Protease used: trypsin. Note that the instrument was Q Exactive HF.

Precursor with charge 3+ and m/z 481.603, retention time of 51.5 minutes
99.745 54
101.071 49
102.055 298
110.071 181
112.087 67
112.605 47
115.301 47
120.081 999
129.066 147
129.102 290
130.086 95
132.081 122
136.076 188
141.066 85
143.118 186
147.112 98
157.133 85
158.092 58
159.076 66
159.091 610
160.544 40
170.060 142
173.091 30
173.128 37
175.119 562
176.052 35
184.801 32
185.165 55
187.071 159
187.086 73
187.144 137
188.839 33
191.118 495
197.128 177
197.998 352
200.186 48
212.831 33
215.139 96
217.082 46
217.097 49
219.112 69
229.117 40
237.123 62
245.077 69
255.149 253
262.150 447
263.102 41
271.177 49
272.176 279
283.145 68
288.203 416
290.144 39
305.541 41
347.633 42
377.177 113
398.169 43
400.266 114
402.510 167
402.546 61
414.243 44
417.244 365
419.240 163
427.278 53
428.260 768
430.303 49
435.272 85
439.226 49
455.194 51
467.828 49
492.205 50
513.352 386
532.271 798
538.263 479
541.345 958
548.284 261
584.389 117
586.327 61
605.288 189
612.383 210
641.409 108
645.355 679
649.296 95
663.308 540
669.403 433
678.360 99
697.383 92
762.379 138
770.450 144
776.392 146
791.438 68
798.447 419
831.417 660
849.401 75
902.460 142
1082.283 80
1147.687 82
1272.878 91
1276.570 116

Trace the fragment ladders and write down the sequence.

Since the precursor at m/z 481.603 has charge 3+, its neutral mass is 1441.787 Da.

In the y series, reading runs from the C-terminus and begins at water plus a proton (19.018):
y1 175.119: +156.101 = R
y2 288.203: +113.084 = L/I
y3 417.244: +129.041 = E
y4 532.271: +115.027 = D
y5 645.355: +113.084 = L/I
y 831.417: +186.062 = a gap that may be W, or A + D, or E + G (this step gives no order)
y 902.460: +71.043 = A
End of the y ladder to MH+: 540.33 = a gap that this step does not resolve

b ladder as read from the N-terminus, with a proton (1.007) as the base:
b 428.260: +427.253 = a gap that this step does not resolve
b 541.345: +113.085 = L/I
b 612.383: +71.038 = A
b 669.403: +57.020 = G
b 798.447: +129.044 = E

Result: <gap 427.253>LAGELDELR, incomplete where a mass is shown. L is written for L/I.

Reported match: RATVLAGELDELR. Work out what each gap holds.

427.253 = RATV (calculated 427.254)
The peptide's calculated mass is 1441.789 Da.

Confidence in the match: very high, 99%
Assigned peaks: Imm-E (102.06); Imm-R-NH3 (112.09); y(1)-NH3 (158.09); y(1) (175.12); b(5)++ (271.18); y(2) (288.20); a(4) (400.27); y(3) (417.24); b(4) (428.26); a(5) (513.35); y(4) (532.27); b(5) (541.35); a(6) (584.39); b(6) (612.38); a(7) (641.41); y(5) (645.36); b(7) (669.40); a(8) (770.45); b(8) (798.45); y(7) (831.42); y(8) (902.46)
Probable second peptide in the scan: WIDEPFR, charge 2, m/z 481.74; its peaks: y(3) (419.24); y(4) (548.28); y(5) (663.31); y(6) (776.39)